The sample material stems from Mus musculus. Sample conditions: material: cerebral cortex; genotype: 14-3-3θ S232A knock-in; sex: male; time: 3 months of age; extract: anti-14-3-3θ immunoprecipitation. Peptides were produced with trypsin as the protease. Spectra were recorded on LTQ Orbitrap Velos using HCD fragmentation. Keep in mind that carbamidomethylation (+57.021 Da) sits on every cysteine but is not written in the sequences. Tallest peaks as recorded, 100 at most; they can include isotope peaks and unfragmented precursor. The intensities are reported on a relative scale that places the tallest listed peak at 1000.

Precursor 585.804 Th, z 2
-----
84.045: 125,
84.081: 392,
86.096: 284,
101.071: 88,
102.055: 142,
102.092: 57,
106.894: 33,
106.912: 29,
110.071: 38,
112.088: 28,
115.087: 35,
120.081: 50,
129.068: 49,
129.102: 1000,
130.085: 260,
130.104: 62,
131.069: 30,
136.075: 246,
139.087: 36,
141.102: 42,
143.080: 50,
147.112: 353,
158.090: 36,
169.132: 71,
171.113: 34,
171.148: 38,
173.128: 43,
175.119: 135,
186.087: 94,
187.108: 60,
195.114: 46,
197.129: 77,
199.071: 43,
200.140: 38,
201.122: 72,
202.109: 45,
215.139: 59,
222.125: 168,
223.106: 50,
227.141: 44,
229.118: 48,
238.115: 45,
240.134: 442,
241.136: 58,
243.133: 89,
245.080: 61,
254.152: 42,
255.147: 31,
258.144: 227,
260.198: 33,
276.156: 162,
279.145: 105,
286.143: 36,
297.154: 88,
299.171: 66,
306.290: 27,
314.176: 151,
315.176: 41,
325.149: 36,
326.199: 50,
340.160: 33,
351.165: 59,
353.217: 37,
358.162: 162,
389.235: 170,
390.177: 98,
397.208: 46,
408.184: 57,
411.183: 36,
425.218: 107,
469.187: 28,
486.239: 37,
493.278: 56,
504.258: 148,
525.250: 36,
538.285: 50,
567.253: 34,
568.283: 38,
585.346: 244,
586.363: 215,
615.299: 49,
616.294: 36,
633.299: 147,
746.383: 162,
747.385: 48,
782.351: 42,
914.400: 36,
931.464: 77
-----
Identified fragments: 84.045 -> a1 | 84.081 -> Imm-K-NH3 | 86.096 -> Imm-L/I | 101.071 -> Imm-Q | 102.055 -> Imm-E | 129.102 -> y1-H2O | 130.085 -> y1-NH3 | 130.104 -> y1-H2O isotope | 147.112 -> y1 | 222.125 -> b2-H2O | 223.106 -> b2-NH3 | 240.134 -> b2 | 241.136 -> b2 isotope | 258.144 -> y2-H2O | 276.156 -> y2 | 279.145 -> b3-H2O | 297.154 -> b3 | 299.171 -> internal-GQL | 389.235 -> y3 | 408.184 -> b4-NH3 | 425.218 -> b4 | 504.258 -> y4 | 538.285 -> b5 | 615.299 -> y5-H2O | 616.294 -> y5-NH3 | 633.299 -> y5 | 746.383 -> y6 | 747.385 -> y6 isotope | 782.351 -> b7 | 931.464 -> y8
Hits: {"(-17.03)-QKGQLEDLEK": 0.99}
Formula: C50H83N13O19 | Matched intensity: 59% | Cleavages seen: 8 of 9 | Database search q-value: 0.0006